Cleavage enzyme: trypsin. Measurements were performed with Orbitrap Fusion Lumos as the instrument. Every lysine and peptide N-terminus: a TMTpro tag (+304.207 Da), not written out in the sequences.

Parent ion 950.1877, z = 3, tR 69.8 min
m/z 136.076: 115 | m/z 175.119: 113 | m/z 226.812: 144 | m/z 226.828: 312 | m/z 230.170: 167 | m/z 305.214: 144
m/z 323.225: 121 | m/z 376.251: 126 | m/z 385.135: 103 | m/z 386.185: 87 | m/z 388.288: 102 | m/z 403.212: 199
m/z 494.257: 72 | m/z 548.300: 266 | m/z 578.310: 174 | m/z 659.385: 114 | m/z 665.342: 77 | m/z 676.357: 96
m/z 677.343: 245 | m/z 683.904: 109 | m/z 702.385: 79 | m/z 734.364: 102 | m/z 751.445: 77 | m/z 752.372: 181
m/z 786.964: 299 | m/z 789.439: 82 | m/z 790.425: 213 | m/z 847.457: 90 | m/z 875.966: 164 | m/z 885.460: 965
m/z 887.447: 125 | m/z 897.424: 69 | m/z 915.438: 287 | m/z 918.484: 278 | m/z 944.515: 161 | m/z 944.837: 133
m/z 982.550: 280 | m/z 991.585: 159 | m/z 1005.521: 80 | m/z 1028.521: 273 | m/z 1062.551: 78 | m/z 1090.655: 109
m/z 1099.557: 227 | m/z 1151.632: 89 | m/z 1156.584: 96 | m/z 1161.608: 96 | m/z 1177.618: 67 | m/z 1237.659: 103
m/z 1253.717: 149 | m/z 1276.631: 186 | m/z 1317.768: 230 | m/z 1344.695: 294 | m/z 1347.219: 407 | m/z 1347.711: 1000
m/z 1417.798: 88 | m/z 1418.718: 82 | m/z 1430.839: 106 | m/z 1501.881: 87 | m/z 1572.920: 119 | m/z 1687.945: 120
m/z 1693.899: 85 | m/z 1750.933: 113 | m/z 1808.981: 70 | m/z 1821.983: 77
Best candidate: AGDQ(deam)IQSGVDAAIKPGNTLPMR (fairly high, 85%); or AGDQIQ(deam)SGVDAAIKPGNTLPMR (very low, 10%)
The peaks do not settle the modification site.
Modifications: deamidation on Q4; Chemical formula: C110[13C]14H208N30[15N]4O39S; Precursor error: +0.1 ppm; Bond coverage: 14 of 21; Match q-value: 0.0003; Measured neutral mass: 2847.541 Da; Order taken from the database: G2-D3, G8-V9, P15-L19, P20-M21
Interpreted peaks (best match):
m/z 136.076: 115 unassigned | m/z 175.119: 113 y1 | m/z 226.812: 144 unassigned | m/z 226.828: 312 unassigned | m/z 230.170: 167 unassigned | m/z 305.214: 144 cleaved tag
m/z 323.225: 121 unassigned | m/z 376.251: 126 b1 | m/z 385.135: 103 unassigned | m/z 386.185: 87 y3-NH3 | m/z 388.288: 102 unassigned | m/z 403.212: 199 y3
m/z 494.257: 72 unassigned | m/z 548.300: 266 b3 | m/z 578.310: 174 unassigned | m/z 659.385: 114 y9(2+) | m/z 665.342: 77 unassigned | m/z 676.357: 96 unassigned
m/z 677.343: 245 b4 | m/z 683.904: 109 unassigned | m/z 702.385: 79 unassigned | m/z 734.364: 102 unassigned | m/z 751.445: 77 y11(2+) | m/z 752.372: 181 unassigned
m/z 786.964: 299 y12(2+) | m/z 789.439: 82 unassigned | m/z 790.425: 213 b5 | m/z 847.457: 90 unassigned | m/z 875.966: 164 unassigned | m/z 885.460: 965 y8
m/z 887.447: 125 unassigned | m/z 897.424: 69 unassigned | m/z 915.438: 287 unassigned | m/z 918.484: 278 b6 | m/z 944.515: 161 precursor-NH3(3+) | m/z 944.837: 133 unassigned
m/z 982.550: 280 b14(2+) | m/z 991.585: 159 unassigned | m/z 1005.521: 80 b7 | m/z 1028.521: 273 unassigned | m/z 1062.551: 78 unassigned | m/z 1090.655: 109 unassigned
m/z 1099.557: 227 unassigned | m/z 1151.632: 89 unassigned | m/z 1156.584: 96 unassigned | m/z 1161.608: 96 b9 | m/z 1177.618: 67 unassigned | m/z 1237.659: 103 unassigned
m/z 1253.717: 149 unassigned | m/z 1276.631: 186 b10 | m/z 1317.768: 230 y9 | m/z 1344.695: 294 unassigned | m/z 1347.219: 407 unassigned | m/z 1347.711: 1000 unassigned
m/z 1417.798: 88 unassigned | m/z 1418.718: 82 b12 | m/z 1430.839: 106 y10 | m/z 1501.881: 87 y11 | m/z 1572.920: 119 y12 | m/z 1687.945: 120 y13
m/z 1693.899: 85 unassigned | m/z 1750.933: 113 unassigned | m/z 1808.981: 70 unassigned | m/z 1821.983: 77 unassigned